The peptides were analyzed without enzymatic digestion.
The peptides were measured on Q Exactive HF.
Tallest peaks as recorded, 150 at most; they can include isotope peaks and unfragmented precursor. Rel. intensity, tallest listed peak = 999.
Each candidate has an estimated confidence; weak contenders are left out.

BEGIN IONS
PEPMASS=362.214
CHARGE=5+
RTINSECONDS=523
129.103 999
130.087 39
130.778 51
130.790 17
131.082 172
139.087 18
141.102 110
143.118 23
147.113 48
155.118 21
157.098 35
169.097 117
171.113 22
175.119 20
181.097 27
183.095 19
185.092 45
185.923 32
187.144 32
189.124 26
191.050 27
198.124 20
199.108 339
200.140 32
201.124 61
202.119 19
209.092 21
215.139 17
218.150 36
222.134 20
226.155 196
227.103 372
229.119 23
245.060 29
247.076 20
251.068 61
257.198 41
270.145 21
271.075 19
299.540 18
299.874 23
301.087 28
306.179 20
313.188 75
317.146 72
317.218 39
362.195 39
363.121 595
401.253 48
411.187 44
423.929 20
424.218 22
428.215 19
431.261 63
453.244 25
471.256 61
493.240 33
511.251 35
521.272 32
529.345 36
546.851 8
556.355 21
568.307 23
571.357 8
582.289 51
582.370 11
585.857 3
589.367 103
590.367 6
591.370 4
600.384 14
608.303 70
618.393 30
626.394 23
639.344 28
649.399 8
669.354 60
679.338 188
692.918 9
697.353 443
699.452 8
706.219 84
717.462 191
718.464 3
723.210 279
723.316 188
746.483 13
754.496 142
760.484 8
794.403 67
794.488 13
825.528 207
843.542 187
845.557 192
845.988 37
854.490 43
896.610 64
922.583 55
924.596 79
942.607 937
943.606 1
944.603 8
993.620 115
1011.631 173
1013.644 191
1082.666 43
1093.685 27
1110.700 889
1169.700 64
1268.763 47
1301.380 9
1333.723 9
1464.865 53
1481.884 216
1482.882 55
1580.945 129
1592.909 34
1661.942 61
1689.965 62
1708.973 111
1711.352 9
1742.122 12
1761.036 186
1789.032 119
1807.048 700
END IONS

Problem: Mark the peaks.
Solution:
189.124: y2
317.218: y3
589.367: y6
717.462: y7
845.557: y8
942.607: y9
1013.644: y10
1110.700: y11
1268.763: y13
1580.945: y16
227.103: b2
411.187: b4
270.145: b5^2
697.353: b7
794.403: b8
1689.965: b17
171.113: y2-H2O
571.357: y6-H2O
699.452: y7-H2O
924.596: y9-H2O
546.851: y11-H2O^2
582.370: y12-H2O^2
209.092: b2-H2O
521.272: b5-H2O
608.303: b6-H2O
679.338: b7-H2O
424.218: b9-H2O^2
199.108: a2
669.354: a7
1807.048: parent
141.102: int AP-CO
157.098: int PS-CO
169.097: int AP
185.092: int PS
200.140: int KA
226.155: int PK
257.198: int KK
313.188: int PSK
401.253: int KKGS
471.256: int PSKSA
568.307: int PSKSAP
626.394: int PKKGSK
590.367: y6+i
591.370: y6+2i
718.464: y7+i
943.606: y9+i

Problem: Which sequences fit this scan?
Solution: PEPSKSAPAPKKGSKKAV
Probability: 99%
Other contenders: none in contention

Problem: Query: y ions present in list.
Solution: y2, y3, y6, y7, y8, y9, y10, y11, y13 and y16.

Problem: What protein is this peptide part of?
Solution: Histone H2B type 1-N (H2BC15, Q99877), residues 2 to 19.

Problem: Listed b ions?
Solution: b2, b4, b5, b7, b8 and b17.